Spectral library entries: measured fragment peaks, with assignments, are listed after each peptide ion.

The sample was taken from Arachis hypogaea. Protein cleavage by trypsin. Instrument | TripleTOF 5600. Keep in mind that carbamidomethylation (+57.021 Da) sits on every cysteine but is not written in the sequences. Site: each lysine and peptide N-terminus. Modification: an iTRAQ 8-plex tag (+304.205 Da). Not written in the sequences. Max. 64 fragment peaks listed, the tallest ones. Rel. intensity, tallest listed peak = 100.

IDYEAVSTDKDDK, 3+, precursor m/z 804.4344
136.073 -> I=16 = imm Y, 138.043 -> I=14, 139.087 -> I=18, 141.099 -> I=30, 143.100 -> I=21, 145.103 -> I=34, 147.107 -> I=20, 149.117 -> I=18,
161.115 -> I=18, 163.119 -> I=12, 187.102 -> I=15, 201.179 -> I=62, 201.191 -> I=18, 203.183 -> I=41, 205.191 -> I=33, 215.120 -> I=11,
219.188 -> I=40, 219.205 -> I=29, 221.195 -> I=22, 223.195 -> I=13, 223.209 -> I=18, 248.144 -> I=13, 304.223 -> I=18, 305.206 -> I=30,
329.165 -> I=10, 365.222 -> I=12, 400.196 -> I=11, 404.276 -> I=15, 418.292 -> I=43 = b1, 418.310 -> I=20, 434.267 -> I=10, 438.249 -> I=12,
450.315 -> I=11, 451.295 -> I=11, 451.324 -> I=45 = y1, 532.320 -> I=12, 533.316 -> I=63 = b2, 533.334 -> I=32, 538.344 -> I=12, 557.339 -> I=19 = y4^2,
566.350 -> I=17 = y2, 591.336 -> I=11, 609.209 -> I=9, 663.380 -> I=13, 696.377 -> I=13 = b3, 806.496 -> I=11, 808.424 -> I=11, 825.410 -> I=38,
825.441 -> I=12 = b4, 891.464 -> I=11, 896.459 -> I=59 = b5, 902.557 -> I=31, 923.487 -> I=11 = b11^2, 980.996 -> I=11 = b12^2, 995.534 -> I=14 = b6, 1054.045 -> I=34,
1113.667 -> I=18 = y4, 1124.587 -> I=11, 1134.623 -> I=11, 1298.620 -> I=12 = b9, 1416.757 -> I=13 = y7, 1607.906 -> I=15, 2192.093 -> I=38, 2410.293 -> I=100
Est. probability: 99%

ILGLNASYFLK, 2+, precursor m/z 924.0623
136.081 -> I=9, 139.085 -> I=9, 141.092 -> I=10, 143.097 -> I=8, 143.107 -> I=13, 145.101 -> I=13, 147.108 -> I=23, 149.117 -> I=12,
159.097 -> I=8, 163.106 -> I=7, 201.182 -> I=28, 203.182 -> I=12, 205.188 -> I=9, 219.191 -> I=36, 221.195 -> I=12, 223.202 -> I=10,
242.146 -> I=8, 259.094 -> I=13, 305.211 -> I=26 = intact tag, 327.186 -> I=12, 390.294 -> I=16, 417.301 -> I=9, 418.269 -> I=9, 418.293 -> I=100 = b1,
451.297 -> I=18, 451.317 -> I=37 = y1, 451.339 -> I=9, 455.242 -> I=10, 531.369 -> I=30, 531.385 -> I=29 = b2, 552.359 -> I=9, 564.400 -> I=16 = y2,
588.387 -> I=16, 588.406 -> I=13 = b3, 701.478 -> I=21 = b4, 711.477 -> I=10 = y3, 737.396 -> I=11, 799.522 -> I=11, 815.502 -> I=10, 815.541 -> I=16 = b5,
841.448 -> I=13, 874.546 -> I=11 = y4, 886.574 -> I=16 = b6, 955.585 -> I=15 = b7-H2O, 961.559 -> I=22 = y5, 973.598 -> I=10 = b7, 1032.602 -> I=18 = y6, 1049.599 -> I=14,
1118.660 -> I=18 = b8-H2O, 1125.620 -> I=8, 1136.648 -> I=9 = b8, 1136.683 -> I=9, 1146.646 -> I=19 = y7, 1255.709 -> I=9, 1259.667 -> I=9, 1283.711 -> I=23 = b9,
1316.763 -> I=24 = y9, 1317.728 -> I=8, 1396.779 -> I=8, 1396.856 -> I=9, 1397.817 -> I=15, 1429.802 -> I=20, 1429.852 -> I=19 = y10, 1430.875 -> I=11
Est. probability: 99%

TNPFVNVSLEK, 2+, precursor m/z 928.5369
126.055 -> I=1, 138.056 -> I=2, 141.097 -> I=1, 143.099 -> I=3, 143.109 -> I=1, 145.103 -> I=3, 147.112 -> I=2, 168.067 -> I=1,
188.109 -> I=1, 201.179 -> I=6, 203.186 -> I=2, 204.087 -> I=3, 219.189 -> I=6, 221.192 -> I=1, 223.200 -> I=2, 305.208 -> I=3,
362.185 -> I=1, 362.231 -> I=2, 388.244 -> I=4, 406.251 -> I=4, 406.272 -> I=1, 451.303 -> I=3, 451.320 -> I=4 = y1, 451.335 -> I=1,
458.246 -> I=1, 461.312 -> I=2, 502.276 -> I=2, 502.301 -> I=1 = b2-H2O, 520.282 -> I=2, 520.306 -> I=8 = b2, 521.293 -> I=1, 548.369 -> I=1,
562.292 -> I=2, 565.357 -> I=2, 580.360 -> I=3 = y2, 666.391 -> I=2, 693.446 -> I=2 = y3, 716.395 -> I=1, 763.466 -> I=1, 764.407 -> I=3,
780.488 -> I=5 = y4, 835.481 -> I=2, 863.478 -> I=4, 863.502 -> I=3 = b5, 919.996 -> I=1, 968.522 -> I=1, 968.848 -> I=1, 977.521 -> I=2,
977.549 -> I=2 = b6, 993.600 -> I=4 = y6, 1076.590 -> I=3 = b7, 1076.627 -> I=2, 1163.630 -> I=2 = b8, 1276.693 -> I=1, 1318.759 -> I=1 = y9-H2O, 1336.739 -> I=2,
1336.769 -> I=5 = y9, 1336.808 -> I=1, 1336.844 -> I=1, 1405.722 -> I=1, 1451.797 -> I=1, 1837.066 -> I=3, 1838.016 -> I=6, 1856.057 -> I=100
Est. probability: 99%